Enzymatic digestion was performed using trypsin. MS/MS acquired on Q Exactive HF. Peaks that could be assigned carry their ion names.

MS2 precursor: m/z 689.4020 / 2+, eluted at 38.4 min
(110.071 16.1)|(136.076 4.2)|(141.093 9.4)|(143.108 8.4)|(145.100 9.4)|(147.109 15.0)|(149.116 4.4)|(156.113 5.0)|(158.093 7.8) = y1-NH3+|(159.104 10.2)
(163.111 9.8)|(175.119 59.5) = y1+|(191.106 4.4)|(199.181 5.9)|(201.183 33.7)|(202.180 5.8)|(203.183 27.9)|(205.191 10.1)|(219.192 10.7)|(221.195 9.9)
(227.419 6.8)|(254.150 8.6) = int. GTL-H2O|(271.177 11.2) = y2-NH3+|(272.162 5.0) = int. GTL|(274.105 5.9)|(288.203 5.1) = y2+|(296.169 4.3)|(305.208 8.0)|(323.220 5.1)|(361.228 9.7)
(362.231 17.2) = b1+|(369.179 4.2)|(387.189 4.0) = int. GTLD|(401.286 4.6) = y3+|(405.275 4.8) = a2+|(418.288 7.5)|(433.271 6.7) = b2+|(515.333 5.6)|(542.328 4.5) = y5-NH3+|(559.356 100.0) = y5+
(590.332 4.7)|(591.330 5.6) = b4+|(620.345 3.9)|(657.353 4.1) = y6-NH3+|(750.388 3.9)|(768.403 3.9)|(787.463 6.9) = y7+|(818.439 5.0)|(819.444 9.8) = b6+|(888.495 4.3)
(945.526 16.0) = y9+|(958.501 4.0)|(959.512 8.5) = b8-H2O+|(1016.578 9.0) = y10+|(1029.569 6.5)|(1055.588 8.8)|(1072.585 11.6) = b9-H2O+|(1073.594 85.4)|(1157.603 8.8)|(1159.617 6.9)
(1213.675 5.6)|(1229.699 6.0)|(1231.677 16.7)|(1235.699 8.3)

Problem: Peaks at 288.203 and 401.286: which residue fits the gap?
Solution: The gap comes to 113.083. The residue that fits is leucine or isoleucine (L/I), residue mass 113.084.

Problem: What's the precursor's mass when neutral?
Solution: The value is 1376.789 Da, the product of (m/z − 1.00728) and 2.

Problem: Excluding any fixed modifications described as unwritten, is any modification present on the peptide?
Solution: Yes. Modification entry: an iTRAQ 8-plex tag on the N-terminus.

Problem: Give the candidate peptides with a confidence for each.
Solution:
- [iTRAQ8plex]-GAGTLDGTLIR (99%)

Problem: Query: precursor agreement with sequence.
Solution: Calculated m/z: 689.4038; error: -2.6 ppm.